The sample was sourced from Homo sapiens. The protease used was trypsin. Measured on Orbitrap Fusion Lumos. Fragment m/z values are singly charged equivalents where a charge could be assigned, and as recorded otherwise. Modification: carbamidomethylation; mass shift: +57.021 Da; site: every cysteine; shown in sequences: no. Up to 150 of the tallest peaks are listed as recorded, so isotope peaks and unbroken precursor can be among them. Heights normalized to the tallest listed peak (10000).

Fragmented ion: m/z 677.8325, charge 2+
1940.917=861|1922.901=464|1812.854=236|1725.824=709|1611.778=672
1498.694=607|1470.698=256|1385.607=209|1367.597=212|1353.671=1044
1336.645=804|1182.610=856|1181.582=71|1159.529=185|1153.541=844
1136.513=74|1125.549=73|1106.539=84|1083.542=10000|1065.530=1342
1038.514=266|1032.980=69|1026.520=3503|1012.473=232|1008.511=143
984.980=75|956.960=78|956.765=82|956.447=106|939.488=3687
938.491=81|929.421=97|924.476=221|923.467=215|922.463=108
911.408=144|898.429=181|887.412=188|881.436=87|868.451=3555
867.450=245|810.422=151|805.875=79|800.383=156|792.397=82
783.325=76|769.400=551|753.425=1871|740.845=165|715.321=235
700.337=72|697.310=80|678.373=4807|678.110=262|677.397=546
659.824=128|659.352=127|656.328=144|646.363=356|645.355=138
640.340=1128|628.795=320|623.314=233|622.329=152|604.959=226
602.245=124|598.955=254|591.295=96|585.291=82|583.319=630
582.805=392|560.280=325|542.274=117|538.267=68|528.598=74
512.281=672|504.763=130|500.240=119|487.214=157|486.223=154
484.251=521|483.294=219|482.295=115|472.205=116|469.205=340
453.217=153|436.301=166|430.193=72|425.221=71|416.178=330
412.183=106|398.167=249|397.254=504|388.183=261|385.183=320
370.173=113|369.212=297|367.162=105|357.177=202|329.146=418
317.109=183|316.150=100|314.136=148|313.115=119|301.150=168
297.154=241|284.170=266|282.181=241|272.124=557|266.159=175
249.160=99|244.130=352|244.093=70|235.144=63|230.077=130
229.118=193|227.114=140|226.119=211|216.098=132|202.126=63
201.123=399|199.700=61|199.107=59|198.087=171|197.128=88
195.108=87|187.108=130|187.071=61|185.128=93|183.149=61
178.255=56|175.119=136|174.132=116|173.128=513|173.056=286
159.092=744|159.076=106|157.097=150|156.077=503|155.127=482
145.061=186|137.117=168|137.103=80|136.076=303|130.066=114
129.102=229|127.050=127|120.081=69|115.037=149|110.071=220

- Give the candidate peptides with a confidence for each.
  1. GDVGSADIQDLEK[Label:13C(6)15N(2)] | 0.99

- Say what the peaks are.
  1083.542 y10
939.488 y8
868.451 y7
1026.520 y9
753.425 y6
1065.530 y10-H2O
640.340 y5
1182.610 y11
512.281 y4
272.124 b3
397.254 y3
155.127 y1
329.146 b4
201.123 internal-DI-CO
582.805 y11-H2O^2
244.130 a3
469.205 b6-H2O
416.178 b5
173.056 b2
284.170 y2
388.183 a5
398.167 b5-H2O
715.321 b8
623.314 y5-NH3
129.102 internal-VG-CO
357.177 internal-DIQ
229.118 internal-DI
145.061 a2
266.159 y2-H2O
198.087 internal-GSA-H2O
301.150 a4
137.117 y1-H2O
487.214 b6
486.223 internal-QDLE
622.329 y5-H2O
157.097 internal-VG
1008.511 y9-H2O
216.098 internal-GSA
504.763 y9-H2O^2
602.245 b7
542.274 y10^2
472.205 internal-DIQD
922.463 y8-NH3
159.076 internal-SA
697.310 b8-H2O
244.093 internal-QD
202.126 internal-DI-CO+i
187.071 internal-AD

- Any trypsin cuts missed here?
  No missed cleavages.

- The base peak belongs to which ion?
  m/z 1083.542: y10, the last 10 residues (GSADIQDLEK), charge 1+.

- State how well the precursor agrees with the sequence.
  The calculated m/z is 677.8324, so the error is +0.1 ppm.